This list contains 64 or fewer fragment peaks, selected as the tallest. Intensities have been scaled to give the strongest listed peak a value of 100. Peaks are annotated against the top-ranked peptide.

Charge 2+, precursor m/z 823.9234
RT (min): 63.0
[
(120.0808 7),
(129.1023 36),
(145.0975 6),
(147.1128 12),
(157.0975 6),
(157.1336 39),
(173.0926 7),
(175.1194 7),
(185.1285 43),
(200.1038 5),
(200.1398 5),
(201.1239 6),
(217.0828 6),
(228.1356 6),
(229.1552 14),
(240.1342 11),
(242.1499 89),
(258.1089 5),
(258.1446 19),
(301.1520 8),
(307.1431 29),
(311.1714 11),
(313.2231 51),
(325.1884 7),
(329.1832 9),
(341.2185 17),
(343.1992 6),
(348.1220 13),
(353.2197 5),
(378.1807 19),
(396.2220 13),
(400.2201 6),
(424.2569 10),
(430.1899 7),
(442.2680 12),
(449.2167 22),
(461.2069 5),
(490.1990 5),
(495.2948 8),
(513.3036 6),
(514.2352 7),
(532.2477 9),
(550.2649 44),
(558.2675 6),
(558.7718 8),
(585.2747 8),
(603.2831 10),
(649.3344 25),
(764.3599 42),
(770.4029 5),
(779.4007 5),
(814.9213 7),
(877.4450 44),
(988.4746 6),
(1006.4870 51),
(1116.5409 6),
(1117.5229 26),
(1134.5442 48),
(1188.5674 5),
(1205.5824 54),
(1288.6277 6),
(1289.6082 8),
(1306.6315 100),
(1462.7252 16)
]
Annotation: 147.11 [y1+]; 307.14 [y2+]; 378.18 [y3+]; 449.22 [y4+]; 550.26 [y5+]; 649.33 [y6+]; 764.36 [y7+]; 877.45 [y8+]; 1006.49 [y9+]; 1134.54 [y10+]; 1205.58 [y11+]; 1306.63 [y12+]; 1462.73 [y14+]; 185.13 [b2+]; 242.15 [b3+]; 341.22 [b4+]; 442.27 [b5+]; 513.30 [b6+]; 770.40 [b8+]; 129.10 [y1-H2O+]; 988.47 [y9-H2O+]; 1116.54 [y10-H2O+]; 1117.52 [y10-NH3+]; 558.77 [y10-H2O++]; 1288.63 [y12-H2O+]; 1289.61 [y12-NH3+]; 779.40 [y15-H2O++]; 424.26 [b5-H2O+]; 495.29 [b6-H2O+]; 157.13 [a2+]; 313.22 [a4+]; 814.92 [parent-H2O++]; 145.10 [int. TA-CO]; 157.10 [int. GV]; 173.09 [int. TA]; 200.10 [int. AQ]; 201.12 [int. VT]; 240.13 [int. GVT-H2O]; 258.11 [int. QE]; 258.14 [int. GVT]; 301.15 [int. TAQ]; 329.18 [int. GVTA]; 343.20 [int. VTAA]; 400.22 [int. VTAQ]; 430.19 [int. TAQE]
Candidate sequences: {"ALGVTAQEIDVTAAC(+57.02)K": 0.99}
Formula: C69H119N19O25S; Mass error: -1.4 ppm; Matched intensity: 87%; Observed mass: 1645.832 Da; Stretches of unproven order: A1-L2

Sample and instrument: The sample originates from Methylocystis hydrogenophila. Sample details: strain: SC2; material: cells. Peptides were produced with trypsin as the protease. Instrument = Q Exactive.